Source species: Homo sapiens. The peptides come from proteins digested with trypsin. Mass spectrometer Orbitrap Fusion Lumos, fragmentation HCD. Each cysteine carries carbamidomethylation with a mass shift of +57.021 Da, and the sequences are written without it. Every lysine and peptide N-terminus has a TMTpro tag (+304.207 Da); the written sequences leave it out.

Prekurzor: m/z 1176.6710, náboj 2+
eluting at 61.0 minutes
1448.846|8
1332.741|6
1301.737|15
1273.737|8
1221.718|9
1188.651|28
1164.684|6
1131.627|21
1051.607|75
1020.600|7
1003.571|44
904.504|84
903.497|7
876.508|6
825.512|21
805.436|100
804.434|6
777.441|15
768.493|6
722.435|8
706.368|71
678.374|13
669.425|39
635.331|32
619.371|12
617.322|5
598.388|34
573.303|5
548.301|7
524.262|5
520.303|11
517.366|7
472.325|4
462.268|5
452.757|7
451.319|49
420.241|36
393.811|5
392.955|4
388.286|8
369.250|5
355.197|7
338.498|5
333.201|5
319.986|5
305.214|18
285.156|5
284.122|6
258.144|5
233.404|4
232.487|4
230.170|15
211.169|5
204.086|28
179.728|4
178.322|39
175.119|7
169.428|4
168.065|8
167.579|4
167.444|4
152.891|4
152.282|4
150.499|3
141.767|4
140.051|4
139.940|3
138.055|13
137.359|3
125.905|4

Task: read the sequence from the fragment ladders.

Converting the precursor at m/z 1176.6710 (2+) to neutral mass gives 2351.327 Da.

The y series goes from the C-terminus, and its starting value is water plus a proton (19.018):
y1 451.319: +432.301 = K(+304.21)
y2 598.388: +147.069 = F
y3 669.425: +71.037 = A
y4 768.493: +99.068 = V
y5 825.512: +57.019 = G
y7 1051.607: +226.095 = a gap, perhaps E + P
y8 1164.684: +113.077 = L/I
y9 1221.718: +57.034 = G
y11 1448.846: +227.128 = a gap, perhaps A + R, or L/I + N, or Q + V
MH+ - last y ion: 903.49 = a gap, left open

Series: b; read from: N-terminus; start: a proton (1.007):
b1 420.241: +419.234 = D with the terminal +304.21
b2 548.301: +128.060 = Q
b3 635.331: +87.030 = S
b4 706.368: +71.037 = A
b5 805.436: +99.068 = V
b6 904.504: +99.068 = V
b7 1003.571: +99.067 = V
b8 1131.627: +128.056 = Q
b9 1188.651: +57.024 = G
b10 1301.737: +113.086 = L/I

The steps fix DQSAVVVQGL[226.095]GVAFK, where a mass stands for residues that they leave open. Mass does not tell L from I, so L stands for either.

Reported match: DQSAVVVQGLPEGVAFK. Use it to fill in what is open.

- PE: calculated 226.095, observed 226.095
Peptide mass: 2351.335 Da (calculated).

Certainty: 99%
Annotation:
* 805.44 = b5
* 904.50 = b6
* 1051.61 = y7
* 706.37 = b4
* 451.32 = y1
* 1003.57 = b7
* 669.43 = y3
* 420.24 = b1
* 598.39 = y2
* 635.33 = b3
* 1188.65 = b9
* 825.51 = y5
* 1131.63 = b8
* 305.21 = cleaved tag
* 1301.74 = b10
* 777.44 = a5
* 678.37 = a4
* 520.30 = a2
* 1221.72 = y9
* 1273.74 = a10
* 1448.85 = y11
* 548.30 = b2
* 1332.74 = y10-NH3
* 768.49 = y4
* 284.12 = int. PEG
* 876.51 = a6
* 1164.68 = y8
* 258.14 = int. SAV
* 617.32 = b3-H2O
* 285.16 = int. VQG
* 369.25 = int. AVVV